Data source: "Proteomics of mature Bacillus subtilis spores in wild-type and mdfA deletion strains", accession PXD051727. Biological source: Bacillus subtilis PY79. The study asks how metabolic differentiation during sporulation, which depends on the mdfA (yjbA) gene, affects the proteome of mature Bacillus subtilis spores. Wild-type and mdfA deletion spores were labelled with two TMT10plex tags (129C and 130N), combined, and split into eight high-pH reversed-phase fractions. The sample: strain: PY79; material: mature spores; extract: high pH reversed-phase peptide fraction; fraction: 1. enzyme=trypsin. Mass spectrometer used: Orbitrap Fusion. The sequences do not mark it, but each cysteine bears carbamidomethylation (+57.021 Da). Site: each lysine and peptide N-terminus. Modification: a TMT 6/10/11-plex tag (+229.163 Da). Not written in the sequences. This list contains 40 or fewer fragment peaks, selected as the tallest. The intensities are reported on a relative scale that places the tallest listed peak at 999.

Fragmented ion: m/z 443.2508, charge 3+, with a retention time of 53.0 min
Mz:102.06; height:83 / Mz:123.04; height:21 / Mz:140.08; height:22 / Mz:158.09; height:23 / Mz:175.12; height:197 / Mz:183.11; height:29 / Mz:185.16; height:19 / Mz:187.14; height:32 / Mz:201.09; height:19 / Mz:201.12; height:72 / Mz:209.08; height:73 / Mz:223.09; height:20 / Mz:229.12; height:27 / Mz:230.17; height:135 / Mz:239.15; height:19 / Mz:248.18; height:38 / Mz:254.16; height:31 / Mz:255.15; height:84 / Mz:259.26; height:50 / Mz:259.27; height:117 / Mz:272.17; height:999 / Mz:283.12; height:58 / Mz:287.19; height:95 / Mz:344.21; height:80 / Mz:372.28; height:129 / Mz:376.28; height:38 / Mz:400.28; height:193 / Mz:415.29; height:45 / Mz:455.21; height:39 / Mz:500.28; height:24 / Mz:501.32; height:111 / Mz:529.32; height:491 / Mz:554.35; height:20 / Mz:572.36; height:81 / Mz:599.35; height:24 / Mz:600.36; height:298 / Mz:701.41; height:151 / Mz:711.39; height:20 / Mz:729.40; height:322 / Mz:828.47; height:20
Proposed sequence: GIEAEVLDPR (0.99)
Elemental formula: C55[13C]4H99N14[15N]O19; Precursor error: -3.0 ppm; Share of listed intensity explained: 83%; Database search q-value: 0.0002; Organism: Bacillus subtilis; Measured neutral mass: 1326.731 Da; Order taken from the database: L7-D8
Fragment matches: 102.06 -> immonium E, 158.09 -> y(1)-NH3+, 175.12 -> y(1)+, 201.09 -> int(EA), 201.12 -> int(EV-CO), 229.12 -> int(EV), 230.17 -> intact tag, 254.16 -> y(2)-H2O+, 255.15 -> y(2)-NH3+, 272.17 -> y(2)+, 287.19 -> b(1)+, 372.28 -> a(2)+, 400.28 -> b(2)+, 500.28 -> y(4)+, 501.32 -> a(3)+, 529.32 -> b(3)+, 572.36 -> a(4)+, 599.35 -> y(5)+, 600.36 -> b(4)+, 701.41 -> a(5)+, 711.39 -> b(5)-H2O+, 729.40 -> b(5)+, 828.47 -> b(6)+